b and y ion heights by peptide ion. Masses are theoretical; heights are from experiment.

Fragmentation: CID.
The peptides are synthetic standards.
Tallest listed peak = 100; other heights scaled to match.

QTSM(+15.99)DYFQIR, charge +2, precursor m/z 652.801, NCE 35
230.114, 4 [b2]; 288.203, 35 [y2]; 416.262, 67 [y3]; 464.181, 2 [b4]; 494.731, 8 [y7++]; 538.247, 21 [y8++]
563.330, 100 [y4]; 579.208, 8 [b5]; 588.771, 8 [y9++]; 726.393, 49 [y5]; 742.271, 3 [b6]; 841.420, 42 [y6]
889.340, 3 [b7]; 988.456, 6 [y7]; 1017.398, 3 [b8]; 1075.488, 30 [y8]; 1130.482, 6 [b9]

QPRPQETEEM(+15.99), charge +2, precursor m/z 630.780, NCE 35
295.096, 70 [y2]; 382.220, 12 [b3]; 424.138, 25 [y3]; 518.224, 3 [y8++]; 525.186, 100 [y4]; 548.257, 17 [b9++]
566.751, 7 [y9++]; 607.331, 8 [b5]; 654.229, 17 [y5]; 736.374, 23 [b6]; 837.421, 13 [b7]; 879.340, 33 [y7]
966.464, 35 [b8]; 1035.441, 3 [y8]; 1095.506, 37 [b9]

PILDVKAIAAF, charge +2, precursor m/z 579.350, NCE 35
166.086, 3 [y1]; 211.144, 25 [b2]; 237.123, 9 [y2]; 308.160, 5 [y3]; 324.228, 9 [b3]; 360.226, 2 [y7++]
417.740, 2 [y8++]; 421.245, 3 [y4]; 425.773, 3 [b8++]; 439.255, 19 [b4]; 461.292, 6 [b9++]; 474.282, 5 [y9++]
492.282, 16 [y5]; 496.811, 44 [b10++]; 530.824, 2 [y10++]; 538.324, 19 [b5]; 620.377, 14 [y6]; 666.419, 4 [b6]
719.445, 21 [y7]; 737.456, 8 [b7]; 834.472, 32 [y8]; 850.540, 28 [b8]; 921.577, 24 [b9]; 947.556, 100 [y9]
992.614, 28 [b10]; 1060.640, 5 [y10]

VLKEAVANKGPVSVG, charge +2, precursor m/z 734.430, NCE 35
262.140, 1 [y3]; 341.255, 4 [b3]; 413.245, 2 [b8++]; 458.261, 5 [y5]; 470.297, 17 [b4]; 499.785, 6 [y11++]
505.803, 2 [b10++]; 515.282, 10 [y6]; 541.334, 21 [b5]; 554.330, 3 [b11++]; 603.864, 43 [b12++]; 628.354, 47 [y13++]
640.403, 53 [b6]; 643.377, 12 [y7]; 647.380, 44 [b13++]; 684.896, 5 [y14++]; 696.914, 100 [b14++]; 711.440, 28 [b7]
757.420, 25 [y8]; 825.483, 16 [b8]; 828.457, 52 [y9]; 927.526, 27 [y10]; 953.578, 21 [b9]; 998.563, 27 [y11]
1010.599, 11 [b10]; 1107.652, 1 [b11]; 1127.605, 23 [y12]; 1206.720, 14 [b12]; 1255.700, 3 [y13]; 1293.753, 2 [b13]

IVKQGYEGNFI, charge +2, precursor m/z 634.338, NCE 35
213.160, 13 [b2]; 279.170, 14 [y2]; 341.255, 5 [b3]; 393.213, 2 [y3]; 450.235, 4 [y4]; 469.313, 18 [b4]
495.256, 4 [b9++]; 526.335, 11 [b5]; 528.261, 11 [y9++]; 568.790, 56 [b10++]; 577.796, 100 [y10++]; 579.277, 18 [y5]
689.398, 20 [b6]; 742.341, 10 [y6]; 799.362, 9 [y7]; 818.441, 25 [b7]; 875.462, 4 [b8]; 927.421, 37 [y8]
989.505, 18 [b9]; 1055.516, 84 [y9]; 1136.573, 3 [b10]; 1154.584, 6 [y10]

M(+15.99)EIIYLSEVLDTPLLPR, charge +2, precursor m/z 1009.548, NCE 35
385.256, 13 [y3]; 390.169, 7 [b3]; 595.393, 100 [y5]; 666.317, 7 [b5]; 696.440, 53 [y6]; 779.401, 13 [b6]
811.467, 53 [y7]; 866.433, 20 [b7]; 924.551, 40 [y8]; 936.030, 13 [y16++]; 995.475, 13 [b8]; 1023.620, 20 [y9]
1094.544, 40 [b9]; 1152.662, 13 [y10]; 1207.628, 33 [b10]; 1239.694, 27 [y11]; 1322.655, 40 [b11]; 1352.778, 13 [y12]
1423.703, 93 [b12]; 1515.842, 20 [y13]; 1628.926, 7 [y14]; 1633.839, 13 [b14]; 1746.923, 87 [b15]

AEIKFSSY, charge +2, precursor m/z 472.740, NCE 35
182.081, 15 [y1]; 201.087, 43 [b2]; 269.113, 9 [y2]; 314.171, 11 [b3]; 356.145, 2 [y3]; 372.700, 3 [y6++]
437.221, 3 [y7++]; 442.266, 4 [b4]; 503.214, 6 [y4]; 589.334, 3 [b5]; 631.309, 35 [y5]; 676.366, 9 [b6]
744.393, 100 [y6]; 763.398, 26 [b7]

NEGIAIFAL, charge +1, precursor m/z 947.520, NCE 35
301.114, 5 [b3]; 350.207, 3 [y3]; 414.198, 8 [b4]; 463.292, 5 [y4]; 485.235, 32 [b5]; 534.329, 13 [y5]
598.320, 82 [b6]; 704.434, 13 [y7]; 745.388, 84 [b7]; 816.425, 100 [b8]; 833.477, 5 [y8]

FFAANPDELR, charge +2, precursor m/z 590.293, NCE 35
288.203, 10 [y2]; 295.144, 31 [b2]; 366.181, 28 [b3]; 372.188, 2 [y6++]; 417.246, 5 [y3]; 437.218, 13 [b4]
443.225, 7 [y8++]; 516.759, 13 [y9++]; 532.273, 6 [y4]; 551.261, 23 [b5]; 629.325, 92 [y5]; 743.368, 60 [y6]
763.341, 3 [b7]; 814.405, 38 [y7]; 885.442, 100 [y8]; 892.384, 6 [b8]; 1005.468, 3 [b9]; 1032.511, 2 [y9]

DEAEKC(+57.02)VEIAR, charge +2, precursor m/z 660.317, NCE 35
245.077, 17 [b2]; 246.156, 6 [y2]; 316.114, 12 [b3]; 359.240, 18 [y3]; 438.242, 18 [y7++]; 445.157, 11 [b4]
488.283, 19 [y4]; 502.763, 6 [y8++]; 538.282, 78 [y9++]; 573.251, 2 [b5]; 587.351, 25 [y5]; 602.803, 49 [y10++]
733.282, 7 [b6]; 747.382, 100 [y6]; 832.351, 5 [b7]; 875.477, 48 [y7]; 961.393, 9 [b8]; 1004.519, 15 [y8]
1074.477, 4 [b9]; 1075.556, 10 [y9]; 1145.514, 4 [b10]

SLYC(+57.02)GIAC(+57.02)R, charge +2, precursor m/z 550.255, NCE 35
175.119, 3 [y1]; 201.123, 6 [b2]; 288.650, 2 [y5++]; 335.150, 10 [y2]; 364.187, 9 [b3]; 368.665, 3 [y6++]
406.187, 34 [y3]; 450.197, 100 [y7++]; 506.739, 9 [y8++]; 519.271, 12 [y4]; 524.217, 14 [b4]; 576.292, 38 [y5]
581.239, 3 [b5]; 694.323, 16 [b6]; 736.323, 36 [y6]; 765.360, 6 [b7]; 899.386, 29 [y7]; 925.391, 4 [b8]